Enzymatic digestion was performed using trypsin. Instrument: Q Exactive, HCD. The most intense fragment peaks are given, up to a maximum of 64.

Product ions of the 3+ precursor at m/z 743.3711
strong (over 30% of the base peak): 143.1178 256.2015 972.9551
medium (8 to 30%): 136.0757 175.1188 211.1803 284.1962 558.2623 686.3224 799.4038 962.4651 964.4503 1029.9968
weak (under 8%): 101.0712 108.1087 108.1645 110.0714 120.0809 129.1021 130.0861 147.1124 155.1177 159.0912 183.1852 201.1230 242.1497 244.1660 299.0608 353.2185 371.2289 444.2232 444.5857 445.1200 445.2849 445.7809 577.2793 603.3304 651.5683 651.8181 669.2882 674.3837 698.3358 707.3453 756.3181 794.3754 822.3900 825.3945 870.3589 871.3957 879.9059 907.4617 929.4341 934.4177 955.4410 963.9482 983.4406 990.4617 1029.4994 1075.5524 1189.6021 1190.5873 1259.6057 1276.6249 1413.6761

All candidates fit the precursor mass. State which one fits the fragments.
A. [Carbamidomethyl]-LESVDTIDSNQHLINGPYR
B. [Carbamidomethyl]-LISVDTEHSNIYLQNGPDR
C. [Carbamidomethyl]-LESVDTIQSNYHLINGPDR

The answer is [Carbamidomethyl]-LISVDTEHSNIYLQNGPDR, option B. Matched ions (b and y): 4 for A, 19 for B and 6 for C.

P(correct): 0.85
What each peak is:
101.0712	Imm-Q
110.0714	Imm-H
136.0757	Imm-Y
143.1178	a1
175.1188	y1
201.1230	int. IS
242.1497	int. LQ
256.2015	a2
284.1962	b2
353.2185	b3-H2O
371.2289	b3
444.2232	y4
558.2623	y5
577.2793	b10^2+
669.2882	y6-NH3
686.3224	y6
698.3358	y12-H2O^2+
707.3453	y12^2+
799.4038	y7
822.3900	y14^2+
871.3957	y15-NH3^2+
879.9059	y15^2+
929.4341	y16^2+
962.4651	y8
963.9482	y17-H2O^2+
964.4503	y17-NH3^2+
972.9551	y17^2+
1029.4994	y18^2+
1029.9968	y18^2+ isotope
1075.5524	y9
1189.6021	y10
1259.6057	y11-NH3
1276.6249	y11
1413.6761	y12